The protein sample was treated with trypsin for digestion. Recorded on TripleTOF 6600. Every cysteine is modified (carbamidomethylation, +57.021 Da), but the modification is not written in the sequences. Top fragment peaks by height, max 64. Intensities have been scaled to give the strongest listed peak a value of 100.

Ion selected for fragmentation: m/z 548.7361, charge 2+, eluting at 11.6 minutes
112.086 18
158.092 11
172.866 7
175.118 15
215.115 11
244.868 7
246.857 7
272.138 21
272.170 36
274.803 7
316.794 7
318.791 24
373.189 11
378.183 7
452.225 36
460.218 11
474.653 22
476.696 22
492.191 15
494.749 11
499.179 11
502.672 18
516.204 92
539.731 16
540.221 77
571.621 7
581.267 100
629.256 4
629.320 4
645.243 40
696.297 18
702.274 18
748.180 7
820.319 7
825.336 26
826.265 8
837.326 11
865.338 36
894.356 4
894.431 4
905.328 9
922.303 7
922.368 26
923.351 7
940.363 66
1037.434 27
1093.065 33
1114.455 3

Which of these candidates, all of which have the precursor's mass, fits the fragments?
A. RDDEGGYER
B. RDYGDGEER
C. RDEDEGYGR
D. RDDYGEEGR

Candidate C, RDEDEGYGR. Matched b and y ions by option: 7 for A, 5 for B, 12 for C and 6 for D.

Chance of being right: 0.99
Fragment assignments: 581.267 y5+, 516.204 b4+, 540.221 prec-NH3++, 940.363 y8+, 645.243 b5+, 452.225 y4+, 865.338 b7+, 825.336 y7+, 922.368 b8+, 272.138 b2+, 696.297 y6+, 702.274 b6+, 112.086 Imm-R-NH3, 539.731 prec-H2O++, 175.118 y1+, 158.092 y1-NH3+, 215.115 y2-NH3+, 373.189 a3+, 499.179 b4-NH3+, 905.328 b8-NH3+, 378.183 y3-NH3+, 923.351 y8-NH3+, 894.356 a8+